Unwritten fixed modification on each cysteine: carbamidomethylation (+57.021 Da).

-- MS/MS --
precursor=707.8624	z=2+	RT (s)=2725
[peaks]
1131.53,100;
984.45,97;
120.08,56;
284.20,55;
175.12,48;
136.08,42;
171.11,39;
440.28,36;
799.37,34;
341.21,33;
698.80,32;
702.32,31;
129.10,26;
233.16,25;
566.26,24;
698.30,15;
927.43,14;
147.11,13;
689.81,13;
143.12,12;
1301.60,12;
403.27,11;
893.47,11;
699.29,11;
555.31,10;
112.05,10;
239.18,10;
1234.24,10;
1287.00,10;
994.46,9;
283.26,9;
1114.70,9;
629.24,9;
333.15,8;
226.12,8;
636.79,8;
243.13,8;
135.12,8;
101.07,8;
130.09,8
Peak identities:
mz,ion
101.07,immonium Q
120.08,immonium F
135.12,y1-H2O
143.12,a2
171.11,b2
284.20,b3
333.15,int(FGQ)
341.21,y3
440.28,y4
555.31,y5
566.26,y10++
799.37,y7
927.43,y8
984.45,y9
1131.53,y10
Peptide: IGIFGQDEDVTSK[+6.0201], 99%
Modifications: a heavy SILAC label on K13; Calculated monoisotopic mass: 1413.7083 Da; Precursor error: +1.4 ppm; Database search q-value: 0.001; Protein match: Sarcoplasmic/endoplasmic reticulum calcium ATPase 2 (Atp2a2, O55143); Position in protein: 638-650; Neutral mass: 1413.710 Da; Residues whose order the peaks leave open: I1-G2, D7-E8, T11-K13

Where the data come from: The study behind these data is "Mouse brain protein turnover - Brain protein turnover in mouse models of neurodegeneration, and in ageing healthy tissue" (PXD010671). The sample originates from Mus musculus. Conditions of this sample: medium: heavy lysine (13C6-lysine) diet. The digest was prepared with trypsin. Instrument used: Q Exactive. Fragmentation used: HCD.